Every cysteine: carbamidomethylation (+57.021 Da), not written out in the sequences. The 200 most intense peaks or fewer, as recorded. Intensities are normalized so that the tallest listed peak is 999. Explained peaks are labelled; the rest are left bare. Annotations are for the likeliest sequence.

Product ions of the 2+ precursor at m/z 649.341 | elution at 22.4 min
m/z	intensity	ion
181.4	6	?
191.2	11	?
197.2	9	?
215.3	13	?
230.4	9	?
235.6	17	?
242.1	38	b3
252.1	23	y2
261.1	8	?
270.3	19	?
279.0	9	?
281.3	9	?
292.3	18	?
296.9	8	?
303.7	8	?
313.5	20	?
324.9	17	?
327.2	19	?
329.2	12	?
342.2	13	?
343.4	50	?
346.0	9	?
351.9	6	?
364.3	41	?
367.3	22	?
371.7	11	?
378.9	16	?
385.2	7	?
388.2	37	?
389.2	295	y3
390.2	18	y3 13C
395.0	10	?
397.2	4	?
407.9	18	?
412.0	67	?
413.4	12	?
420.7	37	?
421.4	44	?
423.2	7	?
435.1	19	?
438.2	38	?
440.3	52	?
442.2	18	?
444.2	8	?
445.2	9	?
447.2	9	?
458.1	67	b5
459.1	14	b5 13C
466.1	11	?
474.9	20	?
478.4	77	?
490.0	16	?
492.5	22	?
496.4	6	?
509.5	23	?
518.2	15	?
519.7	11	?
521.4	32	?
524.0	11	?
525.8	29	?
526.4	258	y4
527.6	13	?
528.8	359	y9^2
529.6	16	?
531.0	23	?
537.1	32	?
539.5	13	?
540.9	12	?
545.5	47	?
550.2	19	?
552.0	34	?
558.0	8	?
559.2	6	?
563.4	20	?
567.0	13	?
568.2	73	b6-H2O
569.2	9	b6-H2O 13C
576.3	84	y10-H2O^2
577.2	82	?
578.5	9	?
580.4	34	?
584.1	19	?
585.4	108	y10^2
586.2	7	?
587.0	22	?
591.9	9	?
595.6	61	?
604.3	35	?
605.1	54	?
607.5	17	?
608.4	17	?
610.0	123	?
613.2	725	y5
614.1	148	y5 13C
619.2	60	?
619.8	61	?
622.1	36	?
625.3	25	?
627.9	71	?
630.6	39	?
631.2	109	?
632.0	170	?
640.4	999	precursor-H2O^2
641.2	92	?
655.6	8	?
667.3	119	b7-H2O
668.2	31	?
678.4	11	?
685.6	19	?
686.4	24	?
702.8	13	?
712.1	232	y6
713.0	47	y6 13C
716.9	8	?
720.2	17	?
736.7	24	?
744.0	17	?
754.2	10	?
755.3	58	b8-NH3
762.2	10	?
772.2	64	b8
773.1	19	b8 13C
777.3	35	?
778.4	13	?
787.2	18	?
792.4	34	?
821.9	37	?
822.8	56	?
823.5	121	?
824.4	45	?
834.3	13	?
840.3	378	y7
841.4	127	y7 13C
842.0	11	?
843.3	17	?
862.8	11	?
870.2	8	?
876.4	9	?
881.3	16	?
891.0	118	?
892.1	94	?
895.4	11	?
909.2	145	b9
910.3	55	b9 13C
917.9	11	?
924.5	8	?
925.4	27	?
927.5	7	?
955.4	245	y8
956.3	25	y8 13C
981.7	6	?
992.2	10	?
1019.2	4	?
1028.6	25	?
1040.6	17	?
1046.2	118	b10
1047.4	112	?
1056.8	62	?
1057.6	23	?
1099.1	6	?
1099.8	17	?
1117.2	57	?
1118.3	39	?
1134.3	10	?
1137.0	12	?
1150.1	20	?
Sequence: AGLTDQVSHHAR[Label:13C(6)]
Chance of being right: 99%
Chemical formula: C47[13C]6H86N20O18
Calculated monoisotopic mass: 1296.6630 Da
Intensity explained: 56%
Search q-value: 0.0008
Organism: Mus musculus
Neutral mass: 1296.667 Da
Order not shown by the fragments: A1-G2, A11-R12

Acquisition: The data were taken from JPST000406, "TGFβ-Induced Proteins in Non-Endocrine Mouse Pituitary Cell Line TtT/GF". The sample was obtained from Mus musculus. TtT/GF cells SILAC-labelled (light Arg/Lys vs 13C6 Arg/Lys); vehicle (light) mixed with TGFβ or SB431542 (heavy) samples; proteins fractionated into about 24 fractions; LC-MS/MS on LTQ Orbitrap. Peptides were produced with trypsin as the protease. The instrument in this experiment was LTQ Orbitrap. Fragment masses are of low resolution, good to about 0.5 m/z.